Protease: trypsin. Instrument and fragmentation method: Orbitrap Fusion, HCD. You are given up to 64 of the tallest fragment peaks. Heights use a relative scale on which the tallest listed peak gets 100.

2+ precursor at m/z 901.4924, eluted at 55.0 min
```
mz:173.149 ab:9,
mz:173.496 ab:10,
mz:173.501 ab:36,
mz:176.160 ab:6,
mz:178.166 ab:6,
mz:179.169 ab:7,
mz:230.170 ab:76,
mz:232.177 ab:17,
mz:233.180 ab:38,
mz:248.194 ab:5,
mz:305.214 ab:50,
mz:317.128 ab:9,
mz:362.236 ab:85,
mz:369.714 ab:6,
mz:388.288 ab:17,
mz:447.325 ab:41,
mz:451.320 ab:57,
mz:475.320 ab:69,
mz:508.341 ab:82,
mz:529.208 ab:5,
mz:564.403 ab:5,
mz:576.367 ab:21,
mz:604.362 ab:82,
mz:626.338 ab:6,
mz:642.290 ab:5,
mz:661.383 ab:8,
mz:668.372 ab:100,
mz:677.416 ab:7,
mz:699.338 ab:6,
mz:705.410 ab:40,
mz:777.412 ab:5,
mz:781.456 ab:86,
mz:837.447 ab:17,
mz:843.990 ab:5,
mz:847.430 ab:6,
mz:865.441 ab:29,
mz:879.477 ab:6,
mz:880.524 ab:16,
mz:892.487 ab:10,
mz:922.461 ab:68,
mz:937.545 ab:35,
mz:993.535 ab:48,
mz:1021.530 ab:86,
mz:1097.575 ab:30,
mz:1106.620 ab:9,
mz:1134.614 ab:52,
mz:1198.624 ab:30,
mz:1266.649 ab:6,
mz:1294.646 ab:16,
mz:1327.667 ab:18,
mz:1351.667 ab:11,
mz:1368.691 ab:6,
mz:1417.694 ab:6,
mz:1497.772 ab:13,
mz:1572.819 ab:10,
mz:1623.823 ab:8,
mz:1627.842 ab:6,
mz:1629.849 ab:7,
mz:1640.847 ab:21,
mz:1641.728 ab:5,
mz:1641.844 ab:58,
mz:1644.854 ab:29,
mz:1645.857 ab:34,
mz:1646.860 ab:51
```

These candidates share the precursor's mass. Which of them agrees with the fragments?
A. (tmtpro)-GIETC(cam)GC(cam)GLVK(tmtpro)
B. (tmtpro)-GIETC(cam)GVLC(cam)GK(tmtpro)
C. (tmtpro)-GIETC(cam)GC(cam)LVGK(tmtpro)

Selected: B, (tmtpro)-GIETC(cam)GVLC(cam)GK(tmtpro). Per candidate, the matched b and y ions number 13 for A, 19 for B and 15 for C.

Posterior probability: 0.99
Annotation: 451.320 y(1), 508.341 y(2), 668.372 y(3), 781.456 y(4), 880.524 y(5), 937.545 y(6), 1097.575 y(7), 1198.624 y(8), 1327.667 y(9), 362.236 b(1), 475.320 b(2), 604.362 b(3), 705.410 b(4), 865.441 b(5), 922.461 b(6), 1021.530 b(7), 1134.614 b(8), 1294.646 b(9), 1351.667 b(10), 847.430 b(5)-H2O, 447.325 a(2), 576.367 a(3), 677.416 a(4), 837.447 a(5), 993.535 a(7), 1106.620 a(8), 1266.649 a(9), 892.487 precursor-H2O^2, 317.128 int C(cam)GV, 305.214 intact tag